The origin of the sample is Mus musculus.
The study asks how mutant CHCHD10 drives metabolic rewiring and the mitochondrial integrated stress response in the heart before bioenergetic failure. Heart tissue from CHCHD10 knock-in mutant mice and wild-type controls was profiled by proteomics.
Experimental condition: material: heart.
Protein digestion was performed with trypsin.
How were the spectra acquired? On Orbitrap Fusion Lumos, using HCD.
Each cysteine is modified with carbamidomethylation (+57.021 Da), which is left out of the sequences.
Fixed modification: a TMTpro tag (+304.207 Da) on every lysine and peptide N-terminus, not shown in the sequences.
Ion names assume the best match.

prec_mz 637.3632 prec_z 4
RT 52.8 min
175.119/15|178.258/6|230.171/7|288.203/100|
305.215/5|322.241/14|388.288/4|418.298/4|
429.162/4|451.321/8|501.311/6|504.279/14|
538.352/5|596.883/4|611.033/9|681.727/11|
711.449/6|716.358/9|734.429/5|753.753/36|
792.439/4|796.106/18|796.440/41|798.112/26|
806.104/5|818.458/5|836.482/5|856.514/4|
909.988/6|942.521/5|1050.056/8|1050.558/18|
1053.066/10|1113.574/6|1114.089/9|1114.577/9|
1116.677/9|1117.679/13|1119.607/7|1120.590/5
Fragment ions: 175.119: y1 +R; 288.203: y2 +L; 504.279: y4 +TD; 716.358: y6 +PD; 909.988: y13^2+; 611.033: b11^3+; 681.727: b13^3+ +PD; 753.753: b15^3+ +TD; 501.311: b2-NH3; 711.449: b4-NH3; 429.162: int(PDTD); 305.215: tag ion
Putative IDs: {"GRPIPNVSWSKPDTDLR": "90%"}
Chemical formula: C101[13C]14H186N28[15N]4O32
Precursor mass error: -1.0 ppm
Taxon: Mus musculus
Measured neutral mass: 2545.424 Da
Order taken from the database: G1-I4, P5-K11, P12-D13, T14-D15